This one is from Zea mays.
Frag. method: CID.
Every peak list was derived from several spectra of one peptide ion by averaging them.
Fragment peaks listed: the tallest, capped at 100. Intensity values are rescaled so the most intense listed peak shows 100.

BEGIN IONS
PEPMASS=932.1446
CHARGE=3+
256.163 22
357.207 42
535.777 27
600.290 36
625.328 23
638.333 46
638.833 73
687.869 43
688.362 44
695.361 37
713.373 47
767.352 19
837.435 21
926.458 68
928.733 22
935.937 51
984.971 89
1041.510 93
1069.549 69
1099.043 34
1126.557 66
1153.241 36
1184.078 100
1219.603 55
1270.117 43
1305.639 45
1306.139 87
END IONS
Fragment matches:
1069.549	y(10)
984.971	y(18)^2
1041.510	y(19)^2
1126.557	y(21)^2
1184.078	y(22)^2
1219.603	y(23)^2
1270.117	y(24)^2
1305.639	y(25)^2
256.163	b(3)
357.207	b(4)
600.290	b(7)
713.373	b(8)
695.361	b(8)-H2O
926.458	prec-NH3^3
1306.139	y(25)^2 13C
Best hit: ALATADGLLVNAFHAMEPEAVEALQGR
How sure: 90%
Could also be: none
Molecular formula: C122H196N34O39S
Calculated monoisotopic mass: 2793.4120 Da
Cleavages seen: 9 of 26